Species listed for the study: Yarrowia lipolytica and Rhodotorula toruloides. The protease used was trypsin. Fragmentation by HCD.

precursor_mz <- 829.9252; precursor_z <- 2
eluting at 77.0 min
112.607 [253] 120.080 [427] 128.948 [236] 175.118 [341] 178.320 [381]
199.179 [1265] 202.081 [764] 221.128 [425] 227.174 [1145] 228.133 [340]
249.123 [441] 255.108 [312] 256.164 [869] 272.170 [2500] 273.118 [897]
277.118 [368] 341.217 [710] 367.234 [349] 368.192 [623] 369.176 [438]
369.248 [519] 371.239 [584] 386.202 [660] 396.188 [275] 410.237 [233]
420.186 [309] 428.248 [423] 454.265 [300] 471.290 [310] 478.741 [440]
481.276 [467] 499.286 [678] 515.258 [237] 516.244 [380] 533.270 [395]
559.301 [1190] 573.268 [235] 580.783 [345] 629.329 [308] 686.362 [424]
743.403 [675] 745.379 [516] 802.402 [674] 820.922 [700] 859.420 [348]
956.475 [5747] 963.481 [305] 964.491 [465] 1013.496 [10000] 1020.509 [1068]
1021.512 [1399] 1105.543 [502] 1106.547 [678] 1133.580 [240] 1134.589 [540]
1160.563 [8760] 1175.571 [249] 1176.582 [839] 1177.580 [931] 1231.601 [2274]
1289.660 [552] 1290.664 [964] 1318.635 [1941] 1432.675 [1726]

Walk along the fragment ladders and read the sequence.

The 2+ precursor at m/z 829.9252 corresponds to a neutral mass of 1657.836 Da.

y ladder, starting at 19.018 for water plus a proton, read from the C-terminus:
y1 175.118: +156.100 = R
y2 272.170: +97.052 = P
y3 371.239: +99.069 = V
y5 559.301: +188.062 = a gap that could be G + M, or S + T
y6 745.379: +186.078 = W
y7 802.402: +57.023 = G
y8 859.420: +57.018 = G
y9 956.475: +97.055 = P
y10 1013.496: +57.021 = G
y11 1160.563: +147.067 = F
y12 1231.601: +71.038 = A
y13 1318.635: +87.034 = S
y14 1432.675: +114.040 = N
End of the y ladder to MH+: 226.17 = a gap consistent with L/I + L/I

Series: b; read from: N-terminus; start: a proton (1.007):
b2 227.174: +226.167 = a gap consistent with L/I + L/I
b3 341.217: +114.043 = N
b4 428.248: +87.031 = S
b5 499.286: +71.038 = A

So far the sequence reads {226.167}NSAFGPGGW{188.062}VPR, with masses in place of the unread parts.

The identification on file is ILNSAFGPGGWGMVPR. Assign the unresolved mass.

Gap 226.167 -> IL (226.168)
Gap 188.062 -> GM (188.062)
Peptide mass: 1657.840 Da (calculated).

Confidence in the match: 0.99
Identified fragments:
120.080 → immonium F
175.118 → y1
199.179 → a2
202.081 → int. NS
227.174 → b2
228.133 → int. LN
255.108 → int. NSA-H2O
272.170 → y2
273.118 → int. NSA
341.217 → b3
371.239 → y3
386.202 → int. LNSA
410.237 → b4-H2O
420.186 → int. NSAF
428.248 → b4
471.290 → a5
478.741 → y9++
481.276 → b5-H2O
499.286 → b5
559.301 → y5
580.783 → y11++
629.329 → b6-NH3
745.379 → y6
802.402 → y7
820.922 → precursor-H2O++
859.420 → y8
956.475 → y9
1013.496 → y10
1160.563 → y11
1231.601 → y12
1318.635 → y13
1432.675 → y14
Probably mixed in: TFFELGGYGPSVEVR (2+), giving b2 249.123, b3 396.188, y7 743.403, y9 963.481, y10 1020.509